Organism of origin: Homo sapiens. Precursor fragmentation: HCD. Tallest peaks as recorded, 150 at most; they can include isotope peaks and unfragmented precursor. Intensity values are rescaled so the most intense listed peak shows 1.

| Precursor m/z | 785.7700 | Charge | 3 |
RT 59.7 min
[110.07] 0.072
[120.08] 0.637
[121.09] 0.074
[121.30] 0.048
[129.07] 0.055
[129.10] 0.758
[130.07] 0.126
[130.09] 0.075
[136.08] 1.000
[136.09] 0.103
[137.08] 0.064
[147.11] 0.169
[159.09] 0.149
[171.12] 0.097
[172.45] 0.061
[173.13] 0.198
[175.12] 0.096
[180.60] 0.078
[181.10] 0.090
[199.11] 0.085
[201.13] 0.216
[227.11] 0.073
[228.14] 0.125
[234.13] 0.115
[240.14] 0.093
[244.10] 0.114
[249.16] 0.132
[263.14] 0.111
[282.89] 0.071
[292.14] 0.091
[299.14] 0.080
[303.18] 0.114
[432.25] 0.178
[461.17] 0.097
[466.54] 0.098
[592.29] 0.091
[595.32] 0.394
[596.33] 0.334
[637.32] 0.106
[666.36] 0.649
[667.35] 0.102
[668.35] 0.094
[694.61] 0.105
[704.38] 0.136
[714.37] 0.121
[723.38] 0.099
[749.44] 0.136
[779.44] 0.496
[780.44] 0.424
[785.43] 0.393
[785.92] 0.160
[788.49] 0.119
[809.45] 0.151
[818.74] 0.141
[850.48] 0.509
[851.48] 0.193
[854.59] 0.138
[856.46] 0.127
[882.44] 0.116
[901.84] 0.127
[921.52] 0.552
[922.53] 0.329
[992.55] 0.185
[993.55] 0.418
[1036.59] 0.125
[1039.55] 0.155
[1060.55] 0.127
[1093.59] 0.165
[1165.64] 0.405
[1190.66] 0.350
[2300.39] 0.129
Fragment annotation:
y1 +K: 147.11
y4 +GLD: 432.25
y5 +Y: 595.32
y6 +A: 666.36
y7 +I: 779.44
y8 +A: 850.48
y9 +A: 921.52
y10 +A: 992.55
y11 +T: 1093.59
y12 +P: 1190.66
y1-18: 129.10
y1-17: 130.09
int. AYG: 292.14
imm. Y: 136.08
imm. Y+i: 137.08
y7+i: 780.44
y8+i: 851.48
Shortlist: {"[Carbamyl]-GLNVLRIINEPTAAAIAYGLDK": "90%"}
Molecular formula: C105H175N29O32 | Error: -3.2 ppm | Matched intensity: 44% | Bond coverage: 10 of 21 | Stretches of unproven order: G1-E10, G19-D21